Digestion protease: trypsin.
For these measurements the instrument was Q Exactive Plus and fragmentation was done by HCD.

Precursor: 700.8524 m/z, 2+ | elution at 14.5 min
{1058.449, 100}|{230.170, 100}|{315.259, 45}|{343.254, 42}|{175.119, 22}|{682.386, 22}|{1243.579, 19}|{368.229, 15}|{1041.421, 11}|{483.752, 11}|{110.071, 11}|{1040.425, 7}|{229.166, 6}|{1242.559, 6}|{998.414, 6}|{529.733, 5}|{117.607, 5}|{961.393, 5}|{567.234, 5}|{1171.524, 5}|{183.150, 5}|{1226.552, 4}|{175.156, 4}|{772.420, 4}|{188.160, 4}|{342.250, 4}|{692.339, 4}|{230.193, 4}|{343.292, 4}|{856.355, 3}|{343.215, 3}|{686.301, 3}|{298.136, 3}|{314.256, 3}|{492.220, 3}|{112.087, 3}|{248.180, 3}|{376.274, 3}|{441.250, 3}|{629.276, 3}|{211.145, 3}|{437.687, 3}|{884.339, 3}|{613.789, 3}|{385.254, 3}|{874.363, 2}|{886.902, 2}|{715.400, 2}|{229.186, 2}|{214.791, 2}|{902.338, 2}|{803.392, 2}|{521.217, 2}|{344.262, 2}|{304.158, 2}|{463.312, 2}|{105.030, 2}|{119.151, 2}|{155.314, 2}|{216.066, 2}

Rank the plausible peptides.
* (+229.16)-IPSGMGHGMER | very high, 99%

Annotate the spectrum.
imm H = 110.071; imm R-NH3 = 112.087; y(1) = 175.119; whole tag = 230.170; y(2) = 304.158; a(1) = 315.259; b(1) = 343.254; y(8)^2 = 437.687; b(8)^2 = 483.752; y(4) = 492.220; y(10)-NH3^2 = 521.217; y(10)^2 = 529.733; PSGMGH internal = 567.234; b(10)^2 = 613.789; y(5) = 629.276; y(6) = 686.301; parent-NH3^2 = 692.339; b(5) = 715.400; b(6) = 772.420; y(8)-H2O = 856.355; y(8) = 874.363; y(9) = 961.393; y(10)-H2O = 1040.425; y(10)-NH3 = 1041.421; y(10) = 1058.449